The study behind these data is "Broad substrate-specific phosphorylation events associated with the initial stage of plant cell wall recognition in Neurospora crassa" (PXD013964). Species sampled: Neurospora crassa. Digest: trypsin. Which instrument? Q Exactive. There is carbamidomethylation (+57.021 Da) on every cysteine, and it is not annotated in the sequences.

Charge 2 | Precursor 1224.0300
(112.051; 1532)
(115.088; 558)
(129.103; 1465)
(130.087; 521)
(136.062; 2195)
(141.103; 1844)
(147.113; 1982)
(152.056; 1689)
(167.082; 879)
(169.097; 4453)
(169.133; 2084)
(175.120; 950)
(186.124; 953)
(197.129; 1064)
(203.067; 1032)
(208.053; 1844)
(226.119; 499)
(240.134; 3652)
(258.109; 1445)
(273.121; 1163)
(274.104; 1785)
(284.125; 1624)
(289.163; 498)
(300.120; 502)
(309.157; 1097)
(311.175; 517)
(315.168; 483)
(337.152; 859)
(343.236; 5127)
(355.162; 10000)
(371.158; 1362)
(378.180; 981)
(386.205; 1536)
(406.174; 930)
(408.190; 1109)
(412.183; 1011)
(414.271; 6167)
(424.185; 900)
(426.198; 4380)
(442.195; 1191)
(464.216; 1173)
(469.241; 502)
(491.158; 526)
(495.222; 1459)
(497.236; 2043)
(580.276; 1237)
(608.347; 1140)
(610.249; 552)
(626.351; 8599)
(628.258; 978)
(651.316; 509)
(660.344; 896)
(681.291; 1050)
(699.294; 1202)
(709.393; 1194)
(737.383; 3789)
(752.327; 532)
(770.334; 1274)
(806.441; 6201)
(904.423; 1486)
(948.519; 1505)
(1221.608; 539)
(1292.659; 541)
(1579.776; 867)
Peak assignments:
mz,ion
147.11,y1
343.24,y3
414.27,y4
626.35,y6
904.42,y8
203.07,b2
274.10,b3
371.16,b4
442.20,b5
628.26,b7
699.29,b8
770.33,b9
129.10,y1-H2O
130.09,y1-NH3
608.35,y6-H2O
709.39,y7-H3PO4
806.44,y8-H3PO4
948.52,y10-H3PO4
1221.61,y13-H3PO4
1292.66,y14-H3PO4
1579.78,y17-H3PO4
424.19,b5-H2O
495.22,b6-H2O
610.25,b7-H2O
681.29,b8-H2O
752.33,b9-H2O
141.10,AP-CO internal
169.10,AP internal
169.13,PV-CO internal
197.13,PV internal
240.13,APA internal
258.11,AAD internal
284.13,DAP internal
311.18,APAA internal
315.17,AATA internal
355.16,DAPA internal
426.20,PAADA internal
491.16,PT(+79.97)PD internal
497.24,PAADAA internal
Top hit: SDAPAADAATADATGDAAPT(+79.97)PDAPVK - high
Theoretical neutral mass: 2446.0537 Da
Mass error: -3.4 ppm
Explained intensity: 75%
Organism: Neurospora crassa
Observed mass: 2446.045 Da
Order taken from the database: S1-D2, A6-D7, T10-A18, P19-T20, P21-D22, P24-V25